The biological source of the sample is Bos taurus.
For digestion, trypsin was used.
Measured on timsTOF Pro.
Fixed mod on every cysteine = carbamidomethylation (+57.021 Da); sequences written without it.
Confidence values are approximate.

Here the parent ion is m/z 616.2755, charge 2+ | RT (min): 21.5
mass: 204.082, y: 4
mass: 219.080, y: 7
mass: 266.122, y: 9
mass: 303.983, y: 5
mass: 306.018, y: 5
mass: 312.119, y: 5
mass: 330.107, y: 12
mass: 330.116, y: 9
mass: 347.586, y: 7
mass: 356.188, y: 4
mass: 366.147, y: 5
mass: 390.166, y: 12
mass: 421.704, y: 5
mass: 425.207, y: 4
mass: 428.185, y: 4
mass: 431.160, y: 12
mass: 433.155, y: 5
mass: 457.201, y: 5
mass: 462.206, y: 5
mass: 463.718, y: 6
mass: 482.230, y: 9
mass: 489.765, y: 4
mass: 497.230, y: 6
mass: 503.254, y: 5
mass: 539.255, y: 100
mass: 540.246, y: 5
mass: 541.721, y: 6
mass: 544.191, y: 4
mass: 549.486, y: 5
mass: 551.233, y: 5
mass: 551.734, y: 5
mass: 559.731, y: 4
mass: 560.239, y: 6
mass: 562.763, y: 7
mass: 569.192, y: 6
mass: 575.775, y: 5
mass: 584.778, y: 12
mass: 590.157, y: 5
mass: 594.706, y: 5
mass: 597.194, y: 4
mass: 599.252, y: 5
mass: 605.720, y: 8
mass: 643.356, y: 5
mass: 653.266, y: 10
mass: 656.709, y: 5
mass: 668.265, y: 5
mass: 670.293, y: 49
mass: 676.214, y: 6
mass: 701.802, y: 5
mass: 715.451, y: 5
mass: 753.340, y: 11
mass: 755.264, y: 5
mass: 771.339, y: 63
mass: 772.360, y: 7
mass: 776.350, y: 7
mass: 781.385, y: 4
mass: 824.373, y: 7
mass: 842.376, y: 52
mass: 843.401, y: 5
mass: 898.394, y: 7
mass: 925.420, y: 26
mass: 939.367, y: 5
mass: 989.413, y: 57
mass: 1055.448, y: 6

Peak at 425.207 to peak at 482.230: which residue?
A difference of 57.023 is observed; it matches glycine (G), residue mass 57.021.

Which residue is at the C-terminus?
It is arginine (R).

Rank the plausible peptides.
IEM(+15.99)ATMGGYSR (confidence 99%)

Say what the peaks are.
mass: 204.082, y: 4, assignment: n/a
mass: 219.080, y: 7, assignment: internal M(+15.99)A
mass: 266.122, y: 9, assignment: n/a
mass: 303.983, y: 5, assignment: n/a
mass: 306.018, y: 5, assignment: n/a
mass: 312.119, y: 5, assignment: n/a
mass: 330.107, y: 12, assignment: n/a
mass: 330.116, y: 9, assignment: n/a
mass: 347.586, y: 7, assignment: n/a
mass: 356.188, y: 4, assignment: n/a
mass: 366.147, y: 5, assignment: n/a
mass: 390.166, y: 12, assignment: b3
mass: 421.704, y: 5, assignment: n/a
mass: 425.207, y: 4, assignment: y3
mass: 428.185, y: 4, assignment: n/a
mass: 431.160, y: 12, assignment: n/a
mass: 433.155, y: 5, assignment: n/a
mass: 457.201, y: 5, assignment: n/a
mass: 462.206, y: 5, assignment: n/a
mass: 463.718, y: 6, assignment: n/a
mass: 482.230, y: 9, assignment: y4
mass: 489.765, y: 4, assignment: n/a
mass: 497.230, y: 6, assignment: n/a
mass: 503.254, y: 5, assignment: n/a
mass: 539.255, y: 100, assignment: y5
mass: 540.246, y: 5, assignment: n/a
mass: 541.721, y: 6, assignment: n/a
mass: 544.191, y: 4, assignment: n/a
mass: 549.486, y: 5, assignment: n/a
mass: 551.233, y: 5, assignment: n/a
mass: 551.734, y: 5, assignment: n/a
mass: 559.731, y: 4, assignment: y10²⁺
mass: 560.239, y: 6, assignment: n/a
mass: 562.763, y: 7, assignment: n/a
mass: 569.192, y: 6, assignment: n/a
mass: 575.775, y: 5, assignment: n/a
mass: 584.778, y: 12, assignment: n/a
mass: 590.157, y: 5, assignment: n/a
mass: 594.706, y: 5, assignment: n/a
mass: 597.194, y: 4, assignment: n/a
mass: 599.252, y: 5, assignment: n/a
mass: 605.720, y: 8, assignment: n/a
mass: 643.356, y: 5, assignment: n/a
mass: 653.266, y: 10, assignment: y6-NH3
mass: 656.709, y: 5, assignment: n/a
mass: 668.265, y: 5, assignment: n/a
mass: 670.293, y: 49, assignment: y6
mass: 676.214, y: 6, assignment: n/a
mass: 701.802, y: 5, assignment: n/a
mass: 715.451, y: 5, assignment: n/a
mass: 753.340, y: 11, assignment: y7-H2O
mass: 755.264, y: 5, assignment: n/a
mass: 771.339, y: 63, assignment: y7
mass: 772.360, y: 7, assignment: n/a
mass: 776.350, y: 7, assignment: n/a
mass: 781.385, y: 4, assignment: n/a
mass: 824.373, y: 7, assignment: y8-H2O
mass: 842.376, y: 52, assignment: y8
mass: 843.401, y: 5, assignment: n/a
mass: 898.394, y: 7, assignment: n/a
mass: 925.420, y: 26, assignment: n/a
mass: 939.367, y: 5, assignment: n/a
mass: 989.413, y: 57, assignment: y9
mass: 1055.448, y: 6, assignment: n/a

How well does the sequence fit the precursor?
Against the calculated m/z of 616.2759, the error is -0.7 ppm.

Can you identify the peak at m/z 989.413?
The m/z 989.413 peak is y9, meaning the last 9 residues (MATMGGYSR), charge 1+.